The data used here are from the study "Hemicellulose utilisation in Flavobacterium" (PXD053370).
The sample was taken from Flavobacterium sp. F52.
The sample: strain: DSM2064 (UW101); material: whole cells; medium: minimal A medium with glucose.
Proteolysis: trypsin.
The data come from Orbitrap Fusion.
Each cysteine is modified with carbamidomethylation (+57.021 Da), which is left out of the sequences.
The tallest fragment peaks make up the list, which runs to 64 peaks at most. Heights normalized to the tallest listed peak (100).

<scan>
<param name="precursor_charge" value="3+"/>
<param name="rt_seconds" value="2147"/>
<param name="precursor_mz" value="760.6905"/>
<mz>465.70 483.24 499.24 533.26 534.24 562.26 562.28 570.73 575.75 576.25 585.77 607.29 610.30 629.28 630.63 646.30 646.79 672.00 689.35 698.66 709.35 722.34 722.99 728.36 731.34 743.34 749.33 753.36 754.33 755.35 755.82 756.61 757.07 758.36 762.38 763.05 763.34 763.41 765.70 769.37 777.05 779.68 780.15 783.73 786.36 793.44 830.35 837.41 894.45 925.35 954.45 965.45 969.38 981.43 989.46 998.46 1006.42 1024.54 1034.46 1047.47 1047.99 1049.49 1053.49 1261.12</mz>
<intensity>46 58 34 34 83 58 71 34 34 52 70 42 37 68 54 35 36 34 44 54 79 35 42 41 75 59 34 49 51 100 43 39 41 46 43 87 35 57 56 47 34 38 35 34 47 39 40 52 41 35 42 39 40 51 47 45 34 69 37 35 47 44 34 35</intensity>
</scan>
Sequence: SSKPDNFQYTFQQFAENTK (0.90)
PTMs: none
Elemental formula: C102H146N26O34
Intensity explained: 20%
Backbone bonds with an ion: 7 of 18
Precursor neutral mass: 2279.050 Da
Fragment matches:
mz,ion
483.24,y8++
534.24,b9++
562.28,y5
575.75,b10-H2O++
576.25,b10-NH3++
607.29,y10++
629.28,b6
709.35,y6
786.36,b13++
837.41,y7
1053.49,y17++